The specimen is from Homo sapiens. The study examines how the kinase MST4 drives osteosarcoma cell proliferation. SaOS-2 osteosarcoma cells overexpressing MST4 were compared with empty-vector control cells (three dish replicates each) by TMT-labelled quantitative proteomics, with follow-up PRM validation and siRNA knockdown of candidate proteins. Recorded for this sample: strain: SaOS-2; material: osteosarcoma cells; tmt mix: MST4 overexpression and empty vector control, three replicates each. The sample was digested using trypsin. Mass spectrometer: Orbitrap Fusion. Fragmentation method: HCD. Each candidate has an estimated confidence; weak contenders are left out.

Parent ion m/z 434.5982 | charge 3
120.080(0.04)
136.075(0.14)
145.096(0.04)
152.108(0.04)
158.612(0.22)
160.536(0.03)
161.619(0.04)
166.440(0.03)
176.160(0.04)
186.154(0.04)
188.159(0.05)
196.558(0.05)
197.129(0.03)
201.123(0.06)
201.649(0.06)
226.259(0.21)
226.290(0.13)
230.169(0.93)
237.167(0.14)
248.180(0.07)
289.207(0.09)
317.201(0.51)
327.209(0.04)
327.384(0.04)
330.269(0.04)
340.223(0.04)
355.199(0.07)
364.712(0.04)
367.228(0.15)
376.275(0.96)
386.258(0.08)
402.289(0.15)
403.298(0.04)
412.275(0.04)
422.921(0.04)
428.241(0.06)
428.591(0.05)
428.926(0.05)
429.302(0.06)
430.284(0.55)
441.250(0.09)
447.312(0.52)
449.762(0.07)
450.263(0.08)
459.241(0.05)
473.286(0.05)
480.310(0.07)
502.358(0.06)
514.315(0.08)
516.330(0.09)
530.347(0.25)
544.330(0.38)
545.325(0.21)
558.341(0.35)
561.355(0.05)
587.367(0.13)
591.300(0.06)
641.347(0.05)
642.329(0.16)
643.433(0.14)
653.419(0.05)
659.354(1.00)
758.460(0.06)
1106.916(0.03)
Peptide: (tmt)-SLNDIT(-h2o)AK(tmt)
Confidence: probable
PTMs: a TMT 6/10/11-plex tag on the N-terminus, dehydration on T6 and a TMT 6/10/11-plex tag on K8 | Elemental formula: C52[13C]8H102N12[15N]2O17 | Bond coverage: 7 of 7 | Organism: Homo sapiens | Precursor neutral mass: 1300.773 Da | Order not shown by the fragments: none
What each peak is:
m/z 376.275: y1+
m/z 447.312: y2+
m/z 530.347: y3+
m/z 643.433: y4+
m/z 758.460: y5+
m/z 317.201: b1+
m/z 430.284: b2+
m/z 544.330: b3+
m/z 659.354: b4+
m/z 429.302: y2-H2O+
m/z 428.241: y6-NH3++
m/z 412.275: b2-H2O+
m/z 641.347: b4-H2O+
m/z 642.329: b4-NH3+
m/z 289.207: a1+
m/z 402.289: a2+
m/z 516.330: a3+
m/z 428.591: parent-H2O+++
m/z 428.926: parent-NH3+++
m/z 197.129: internal IT(-h2o)
m/z 230.169: tag ion